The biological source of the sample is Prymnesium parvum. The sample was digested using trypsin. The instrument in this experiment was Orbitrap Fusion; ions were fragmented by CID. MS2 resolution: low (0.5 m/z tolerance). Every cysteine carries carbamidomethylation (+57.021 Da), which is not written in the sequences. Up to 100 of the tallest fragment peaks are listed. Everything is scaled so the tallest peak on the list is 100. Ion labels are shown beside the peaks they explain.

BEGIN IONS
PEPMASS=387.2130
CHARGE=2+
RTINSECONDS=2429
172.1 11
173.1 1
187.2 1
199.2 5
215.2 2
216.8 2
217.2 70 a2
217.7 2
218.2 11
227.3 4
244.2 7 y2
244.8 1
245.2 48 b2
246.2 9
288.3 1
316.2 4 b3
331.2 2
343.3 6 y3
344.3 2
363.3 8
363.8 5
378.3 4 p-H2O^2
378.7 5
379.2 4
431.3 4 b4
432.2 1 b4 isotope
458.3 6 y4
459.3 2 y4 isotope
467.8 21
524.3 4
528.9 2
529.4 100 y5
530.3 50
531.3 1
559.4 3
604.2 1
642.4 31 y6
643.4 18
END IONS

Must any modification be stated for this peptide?
No, none to report.

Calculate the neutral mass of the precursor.
772.411 Da, calculated as (m/z − 1.00728) × 2.

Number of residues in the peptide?
7 residues.

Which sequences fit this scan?
MLADVPK
Estimated confidence: very high, 99%

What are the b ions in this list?
b2, b3 and b4.

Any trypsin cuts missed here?
None.

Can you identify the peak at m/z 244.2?
The peak at m/z 244.2 belongs to y2, i.e. the last 2 residues (PK), charge 1+.

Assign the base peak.
The m/z 529.4 peak is y5, meaning the last 5 residues (ADVPK), charge 1+.